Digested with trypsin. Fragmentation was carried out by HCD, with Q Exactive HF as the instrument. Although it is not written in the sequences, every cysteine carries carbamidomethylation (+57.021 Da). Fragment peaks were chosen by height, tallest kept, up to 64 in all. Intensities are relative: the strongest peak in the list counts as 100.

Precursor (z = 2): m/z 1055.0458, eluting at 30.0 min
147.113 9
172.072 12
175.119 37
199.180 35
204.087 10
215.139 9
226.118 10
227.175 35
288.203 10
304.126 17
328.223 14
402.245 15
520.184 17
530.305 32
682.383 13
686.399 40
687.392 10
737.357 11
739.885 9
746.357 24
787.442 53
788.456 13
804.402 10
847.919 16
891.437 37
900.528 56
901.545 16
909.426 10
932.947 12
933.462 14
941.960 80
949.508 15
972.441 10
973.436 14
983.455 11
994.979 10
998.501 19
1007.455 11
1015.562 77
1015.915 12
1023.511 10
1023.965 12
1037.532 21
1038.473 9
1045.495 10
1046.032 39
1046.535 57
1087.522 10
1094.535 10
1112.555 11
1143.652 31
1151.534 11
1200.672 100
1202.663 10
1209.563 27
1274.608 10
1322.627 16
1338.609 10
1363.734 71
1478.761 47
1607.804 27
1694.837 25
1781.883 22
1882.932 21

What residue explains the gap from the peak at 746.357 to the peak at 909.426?
Gap of 163.069 observed, consistent with residue mass 163.063 for tyrosine (Y).

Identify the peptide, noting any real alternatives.
LLTSSEDYGKDLTGVQNLR
Estimated confidence: confident

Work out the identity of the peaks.
1200.672 y11, 941.960 y17²⁺, 1015.562 y9, 1363.734 y12, 1046.535 precursor-NH3²⁺, 900.528 y8, 787.442 y7, 1478.761 y13, 686.399 y6, 1046.032 precursor-H2O²⁺, 891.437 y16²⁺, 175.119 y1, 199.180 a2, 227.175 b2, 530.305 y4, 1143.652 y10, 1607.804 y14, 1209.563 b11, 1694.837 y15, 746.357 b7, 1781.883 y16, 1882.932 y17, 998.501 y18²⁺, 847.919 y15²⁺, 402.245 y3, 328.223 b3, 932.947 y17-H2O²⁺, 804.402 y14²⁺, 909.426 b8, 288.203 y2, 1094.535 b10, 739.885 y13²⁺, 215.139 internal LT